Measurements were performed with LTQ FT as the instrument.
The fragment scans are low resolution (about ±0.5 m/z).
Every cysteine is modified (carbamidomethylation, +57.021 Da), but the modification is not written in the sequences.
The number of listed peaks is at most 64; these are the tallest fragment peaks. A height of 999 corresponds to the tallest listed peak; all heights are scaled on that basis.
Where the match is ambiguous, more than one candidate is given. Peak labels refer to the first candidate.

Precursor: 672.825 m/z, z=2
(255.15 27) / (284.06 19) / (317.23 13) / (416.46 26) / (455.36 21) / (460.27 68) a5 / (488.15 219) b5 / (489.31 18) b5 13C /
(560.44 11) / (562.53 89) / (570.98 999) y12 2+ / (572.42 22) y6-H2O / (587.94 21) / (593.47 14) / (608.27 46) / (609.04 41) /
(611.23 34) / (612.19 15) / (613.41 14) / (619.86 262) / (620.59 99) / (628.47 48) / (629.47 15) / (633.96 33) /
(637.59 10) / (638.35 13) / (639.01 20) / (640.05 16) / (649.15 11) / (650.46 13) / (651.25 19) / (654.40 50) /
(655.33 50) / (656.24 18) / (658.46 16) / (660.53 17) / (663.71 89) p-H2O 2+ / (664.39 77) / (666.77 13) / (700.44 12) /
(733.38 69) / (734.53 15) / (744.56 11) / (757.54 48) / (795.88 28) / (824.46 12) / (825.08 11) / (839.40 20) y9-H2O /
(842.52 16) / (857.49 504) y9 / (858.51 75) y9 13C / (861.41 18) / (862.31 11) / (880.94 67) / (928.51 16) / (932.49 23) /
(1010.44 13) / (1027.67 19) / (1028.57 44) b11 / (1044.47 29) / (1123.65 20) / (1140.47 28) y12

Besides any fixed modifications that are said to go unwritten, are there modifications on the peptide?
Yes, this peptide carries oxidation on P3, oxidation on P6 and oxidation on P12.

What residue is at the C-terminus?
Lysine (K).

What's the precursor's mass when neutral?
With 1.00728 as the proton mass, (m/z − 1.00728) × 2 = 1343.635 Da.

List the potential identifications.
GFP[Oxidation]GLP[Oxidation]GPSGEP[Oxidation]GK 95%

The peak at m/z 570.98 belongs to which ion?
The ion y12 2+ accounts for m/z 570.98: the last 12 residues (PGLPGPSGEPGK), charge 2+.

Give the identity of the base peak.
Peak at m/z 570.98, assigned y12 2+: the last 12 residues (PGLPGPSGEPGK), charge 2+.

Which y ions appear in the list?
y9 and y12.